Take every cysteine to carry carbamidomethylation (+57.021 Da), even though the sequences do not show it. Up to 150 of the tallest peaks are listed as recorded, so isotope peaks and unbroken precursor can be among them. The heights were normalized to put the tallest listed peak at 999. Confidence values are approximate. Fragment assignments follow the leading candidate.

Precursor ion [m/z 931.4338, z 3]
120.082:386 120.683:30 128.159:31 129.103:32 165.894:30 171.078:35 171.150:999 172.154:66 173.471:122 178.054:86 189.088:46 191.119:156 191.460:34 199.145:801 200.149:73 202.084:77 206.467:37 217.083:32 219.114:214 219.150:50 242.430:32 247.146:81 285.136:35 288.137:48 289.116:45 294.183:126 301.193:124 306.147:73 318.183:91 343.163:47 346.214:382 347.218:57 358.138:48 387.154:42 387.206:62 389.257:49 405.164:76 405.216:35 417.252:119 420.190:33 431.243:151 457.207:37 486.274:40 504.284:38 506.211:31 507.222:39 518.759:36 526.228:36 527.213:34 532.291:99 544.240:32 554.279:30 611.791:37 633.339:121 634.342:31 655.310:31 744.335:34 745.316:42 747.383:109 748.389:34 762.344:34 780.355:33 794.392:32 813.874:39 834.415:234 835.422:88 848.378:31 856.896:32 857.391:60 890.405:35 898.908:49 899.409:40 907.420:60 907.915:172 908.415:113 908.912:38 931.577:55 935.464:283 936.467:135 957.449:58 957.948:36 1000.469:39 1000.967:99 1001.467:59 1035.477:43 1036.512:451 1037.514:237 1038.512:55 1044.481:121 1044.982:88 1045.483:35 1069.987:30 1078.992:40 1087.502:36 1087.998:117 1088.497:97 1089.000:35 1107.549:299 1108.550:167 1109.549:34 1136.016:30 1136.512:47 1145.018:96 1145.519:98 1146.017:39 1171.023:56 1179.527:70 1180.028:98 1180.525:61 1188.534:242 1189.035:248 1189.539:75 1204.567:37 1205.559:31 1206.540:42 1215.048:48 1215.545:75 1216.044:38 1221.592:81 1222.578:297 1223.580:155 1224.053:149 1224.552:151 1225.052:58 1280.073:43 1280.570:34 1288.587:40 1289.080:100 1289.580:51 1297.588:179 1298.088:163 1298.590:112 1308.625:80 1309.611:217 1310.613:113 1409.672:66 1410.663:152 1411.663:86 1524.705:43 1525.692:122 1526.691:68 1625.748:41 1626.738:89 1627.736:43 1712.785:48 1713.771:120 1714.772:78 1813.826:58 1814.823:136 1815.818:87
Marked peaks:
171.15 a2
199.15 b2
1036.51 y9
120.08 F immonium
346.21 b3
1107.55 y10
1222.58 y11
935.46 y8
1189.04 y23++ iso1
1188.53 y23++
1037.51 y9 iso1
834.42 y7
1309.61 y12
219.11 int. FA
1297.59 y25++
907.92 y17++
1108.55 y10 iso1
1298.09 y25++ iso1
191.12 int. FA-CO
1223.58 y11 iso1
1410.66 y13
431.24 y3
1224.55 y24++ iso1
1224.05 y24++
1814.82 y17
936.47 y8 iso1
294.18 y2
1525.69 y14
1044.48 y20++
633.34 y5
1713.77 y16
417.25 b4
1088.00 y21++
1310.61 y12 iso1
908.42 y17++ iso1
1298.59 y25++ iso2
747.38 y6
1289.08 y25-NH3++
1000.97 y19++
532.29 y4
1180.03 y23-H2O++ iso1
1145.52 y22++ iso1
1088.50 y21++ iso1
1145.02 y22++
318.18 int. VFA
1626.74 y15
835.42 y7 iso1
1044.98 y20++ iso1
1815.82 y17 iso1
1411.66 y13 iso1
247.15 int. VF
1714.77 y16 iso1
202.08 int. SN
405.16 int. TSTD
1189.54 y23++ iso2
1215.55 y24-H2O++ iso1
200.15 b2 iso1
306.15 int. FAS
1179.53 y23-H2O++
1526.69 y14 iso1
172.15 a2 iso1
1180.53 y23-H2O++ iso2
857.39 y16++
1001.47 y19++ iso1
1225.05 y24++ iso2
957.45 y18++
347.22 b3 iso1
1038.51 y9 iso2
1289.58 y25-NH3++ iso1
219.15 int. VF-CO
389.26 a4
898.91 y17-H2O++
288.14 int. FAS-H2O
1215.05 y24-H2O++
1136.51 y22-NH3++
189.09 int. TS
289.12 int. SNS
1627.74 y15 iso1
1035.48 y20-H2O++
486.27 b5-H2O
1078.99 y21-H2O++
899.41 y17-H2O++ iso1
1288.59 y25-H2O++
813.87 y15++
1146.02 y22++ iso2
504.28 b5
908.91 y17++ iso2
1216.04 y24-H2O++ iso2
611.79 y11++
1204.57 y11-H2O
518.76 y9++
957.95 y18++ iso1
405.22 int. VFAS
285.14 int. HF
171.08 int. TS-H2O
1045.48 y20++ iso2
1089.00 y21++ iso2
1109.55 y10 iso2
748.39 y6 iso1
420.19 int. FASN
129.10 y1-H2O
217.08 int. TD
634.34 y5 iso1
848.38 y16-H2O++
1205.56 y11-H2O iso1
655.31 y12++
554.28 y10++
1136.02 y22-H2O++
Rank 1: VVFASNSSSVTSTDTSN(deam)ATTSNTTHFK
Confidence in the match: near certain, 98%
Alternative assignments: none in contention
Mods: deamidation on N17 | Backbone bonds with an ion: 24 of 26 | Organism: Kuenenia stuttgartiensis | Precursor neutral mass: 2791.280 Da | Residues the ladder does not order: F26-K27

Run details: The sample material stems from Candidatus Kuenenia stuttgartensis. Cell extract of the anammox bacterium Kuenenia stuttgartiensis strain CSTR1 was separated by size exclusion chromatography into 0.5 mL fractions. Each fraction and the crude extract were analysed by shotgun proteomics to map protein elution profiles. French press lysis, SEC (Superdex 200, 100 mM ammonium bicarbonate), GAPDH internal standard, DTT/IAA, trypsin digestion, C18 desalting, nano-LC-MS/MS on Orbitrap Fusion, 60 min gradient. Recorded for this sample: run type: fraction series; strain: CSTR1; material: cell extract; extract: size exclusion fraction F3 (0.5 mL); fraction: F3. Digestion protease: trypsin. The peptide ions were fragmented by HCD; the mass spectrometer was Orbitrap Fusion.